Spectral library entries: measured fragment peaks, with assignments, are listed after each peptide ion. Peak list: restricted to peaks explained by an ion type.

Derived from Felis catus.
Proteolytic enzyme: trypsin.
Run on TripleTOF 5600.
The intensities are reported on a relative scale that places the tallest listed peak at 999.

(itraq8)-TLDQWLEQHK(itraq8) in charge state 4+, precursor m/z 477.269
110.071 520 imm. H
159.092 728 imm. W
305.212 501 intact tag
406.256 646 b1+
451.313 999 y1+
501.332 135 b2-H2O+
519.338 234 b2+
588.373 159 y2+
634.372 428 b3+
958.569 182 y5+
Est. probability: 99%

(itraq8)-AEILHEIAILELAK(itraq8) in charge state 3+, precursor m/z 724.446
110.072 489 imm. H
305.212 318 intact tag
451.313 614 y1+
522.351 302 y2+
618.384 217 b3+
635.435 201 y3+
731.450 460 b4+
868.512 325 b5+
997.561 999 b6+
1110.630 425 b7+
1181.691 599 b8+
1294.785 211 b9+
Est. probability: 99%

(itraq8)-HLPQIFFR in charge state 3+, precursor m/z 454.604
110.073 999 imm. H
175.121 459 y1+
198.124 220 internal PQ-CO
226.120 720 internal PQ
305.163 258 y2-NH3+
322.191 145 y2+
414.273 566 a1+
442.273 241 b1+
452.238 153 y3-NH3+
469.250 296 y3+
582.339 500 y4+
693.370 195 y5-NH3+
710.409 371 y5+
790.429 103 y6-NH3+
807.451 478 y6+
Est. probability: 99%

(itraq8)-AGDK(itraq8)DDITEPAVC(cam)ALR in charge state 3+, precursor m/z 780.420
175.119 567 y1+
305.210 468 intact tag
376.245 458 b1+
519.267 268 y4+
548.300 510 b3+
786.420 999 y7+
1016.518 479 y9+
1095.634 435 b5+
1129.600 435 y10+
1210.640 402 b6+
1244.653 330 y11+
2035.013 486 b14-NH3+
Est. probability: 99%

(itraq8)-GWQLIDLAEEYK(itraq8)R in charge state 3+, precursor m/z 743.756
136.077 999 imm. Y
159.094 621 imm. W
175.121 949 y1+
362.233 720 b1+
520.326 301 a2+
548.307 391 b2+
676.369 819 b3+
1099.610 314 y6+
1327.702 640 y8+
Est. probability: 99%